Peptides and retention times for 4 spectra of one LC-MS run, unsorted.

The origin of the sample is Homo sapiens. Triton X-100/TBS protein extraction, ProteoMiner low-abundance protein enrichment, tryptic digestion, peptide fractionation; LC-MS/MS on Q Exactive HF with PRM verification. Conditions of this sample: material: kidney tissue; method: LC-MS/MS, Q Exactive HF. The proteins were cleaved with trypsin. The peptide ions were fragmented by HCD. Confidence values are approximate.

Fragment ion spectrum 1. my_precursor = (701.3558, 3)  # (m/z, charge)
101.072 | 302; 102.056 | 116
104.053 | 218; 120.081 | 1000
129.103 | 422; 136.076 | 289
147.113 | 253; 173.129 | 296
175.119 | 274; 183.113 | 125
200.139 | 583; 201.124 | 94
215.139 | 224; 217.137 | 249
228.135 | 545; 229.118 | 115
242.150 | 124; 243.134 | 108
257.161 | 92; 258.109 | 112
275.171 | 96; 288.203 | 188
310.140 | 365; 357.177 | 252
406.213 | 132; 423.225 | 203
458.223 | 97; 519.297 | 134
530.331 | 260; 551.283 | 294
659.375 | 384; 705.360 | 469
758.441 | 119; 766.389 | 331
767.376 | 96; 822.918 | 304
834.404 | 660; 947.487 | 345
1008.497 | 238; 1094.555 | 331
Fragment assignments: [(101.072, "Imm-Q"), (102.056, "Imm-E"), (104.053, "Imm-M"), (120.081, "Imm-F"), (129.103, "y1-H2O"), (147.113, "y1"), (200.139, "a2"), (201.124, "int(DL-CO)"), (215.139, "int(LE-CO)"), (228.135, "b2"), (229.118, "int(DL)"), (242.150, "int(LQ)"), (243.134, "int(LE)"), (257.161, "y2-H2O"), (275.171, "y2"), (310.140, "int(PPD)"), (357.177, "b3"), (406.213, "y3"), (423.225, "int(PPDL)"), (458.223, "b4"), (519.297, "y4"), (551.283, "int(PPDLQ)"), (705.360, "y6"), (822.918, "y14^2+"), (834.404, "y7"), (947.487, "y8"), (1008.497, "b9"), (1094.555, "y9")]
Candidate: NLETPPDLQFIEADLMQK (99%)
Eluted at 100.0 min

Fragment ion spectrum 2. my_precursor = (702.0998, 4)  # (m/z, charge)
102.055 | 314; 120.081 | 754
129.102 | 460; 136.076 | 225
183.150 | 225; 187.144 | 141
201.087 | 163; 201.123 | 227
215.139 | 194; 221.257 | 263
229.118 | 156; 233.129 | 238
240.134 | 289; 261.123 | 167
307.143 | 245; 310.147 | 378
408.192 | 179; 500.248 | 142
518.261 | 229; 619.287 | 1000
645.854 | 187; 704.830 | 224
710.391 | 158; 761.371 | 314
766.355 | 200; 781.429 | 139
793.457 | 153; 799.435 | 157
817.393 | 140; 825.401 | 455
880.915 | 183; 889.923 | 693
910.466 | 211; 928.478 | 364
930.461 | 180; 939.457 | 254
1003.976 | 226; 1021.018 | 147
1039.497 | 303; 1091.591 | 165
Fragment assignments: [(102.055, "a1"), (120.081, "Imm-F"), (129.102, "y1-H2O"), (136.076, "Imm-Y"), (201.087, "int(AE)"), (201.123, "int(EV-CO)"), (229.118, "int(EV)"), (233.129, "int(PY-CO)"), (240.134, "b2-H2O"), (261.123, "int(PY)"), (307.143, "y2"), (310.147, "y5^2+"), (408.192, "y3"), (500.248, "b4-H2O"), (518.261, "b4"), (619.287, "y5"), (704.830, "y11^2+"), (710.391, "b6-H2O"), (761.371, "y12^2+"), (766.355, "y6"), (781.429, "b7-H2O"), (799.435, "b7"), (825.401, "y13^2+"), (880.915, "y14-H2O^2+"), (889.923, "y14^2+"), (910.466, "b8-H2O"), (928.478, "b8"), (939.457, "y15^2+"), (1003.976, "y16^2+"), (1039.497, "y17^2+")]
Candidate: EKPYPIAEVEQLDRLEEFPNTC(cam)K (99%)
Eluted at 80.1 min

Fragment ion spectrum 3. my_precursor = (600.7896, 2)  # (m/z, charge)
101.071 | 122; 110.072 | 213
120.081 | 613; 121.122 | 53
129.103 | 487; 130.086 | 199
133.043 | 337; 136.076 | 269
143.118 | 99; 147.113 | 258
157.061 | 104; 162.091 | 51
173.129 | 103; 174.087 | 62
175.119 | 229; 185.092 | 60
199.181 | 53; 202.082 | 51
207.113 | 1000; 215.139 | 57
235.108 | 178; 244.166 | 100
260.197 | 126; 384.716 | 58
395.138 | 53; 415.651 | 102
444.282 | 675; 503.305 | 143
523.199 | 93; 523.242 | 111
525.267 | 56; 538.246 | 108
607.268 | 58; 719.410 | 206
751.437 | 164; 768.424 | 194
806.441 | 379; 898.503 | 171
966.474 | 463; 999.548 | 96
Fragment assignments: [(101.071, "Imm-Q"), (120.081, "Imm-F"), (129.103, "y1-H2O"), (130.086, "y1-NH3"), (133.043, "Imm-C(cam)"), (147.113, "y1"), (185.092, "int(PS)"), (207.113, "a2"), (235.108, "b2"), (260.197, "y2"), (395.138, "b3"), (444.282, "y4"), (523.199, "int(C(cam)SFQ)"), (719.410, "y6"), (806.441, "y7"), (966.474, "y8")]
Candidate: SFC(cam)SFQPSLK (99%)
Eluted at 53.9 min

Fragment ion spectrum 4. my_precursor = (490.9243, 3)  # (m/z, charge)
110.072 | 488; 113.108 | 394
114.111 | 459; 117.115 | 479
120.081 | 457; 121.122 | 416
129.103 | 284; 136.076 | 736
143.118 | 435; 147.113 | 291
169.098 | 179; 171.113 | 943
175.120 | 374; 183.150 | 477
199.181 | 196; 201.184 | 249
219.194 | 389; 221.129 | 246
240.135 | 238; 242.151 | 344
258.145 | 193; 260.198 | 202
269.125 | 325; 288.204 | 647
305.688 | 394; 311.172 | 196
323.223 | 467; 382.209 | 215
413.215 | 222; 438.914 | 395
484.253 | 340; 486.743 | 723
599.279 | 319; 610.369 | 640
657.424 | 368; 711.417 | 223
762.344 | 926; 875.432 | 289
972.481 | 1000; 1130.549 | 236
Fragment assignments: [(110.072, "Imm-H"), (129.103, "y1-H2O"), (136.076, "Imm-Y"), (143.118, "a2"), (147.113, "y1"), (169.098, "int(AP)"), (171.113, "b2"), (242.151, "b3"), (258.145, "y2-H2O"), (413.215, "y3"), (484.253, "y4"), (486.743, "y8^2+"), (599.279, "y5"), (762.344, "y6"), (875.432, "y7"), (972.481, "y8"), (1130.549, "y10")]
Candidate: IGAVSAPIYN(deam)AHEK (99%)
Eluted at 40.3 min